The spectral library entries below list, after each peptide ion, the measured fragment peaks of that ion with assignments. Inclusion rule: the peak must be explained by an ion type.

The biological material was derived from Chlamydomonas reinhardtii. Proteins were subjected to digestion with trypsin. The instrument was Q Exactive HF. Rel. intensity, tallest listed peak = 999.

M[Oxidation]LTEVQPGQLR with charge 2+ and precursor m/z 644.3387
175.119 59 y1
197.129 23 b2-64
233.132 116 a2
261.127 58 b2
283.140 22 int QPG
344.162 21 b3-18
362.173 22 b3
553.307 106 y5-17
570.337 521 y5
681.373 109 y6-17
698.394 351 y6
797.465 382 y7
926.506 541 y8
1027.556 999 y9
P(correct): 0.99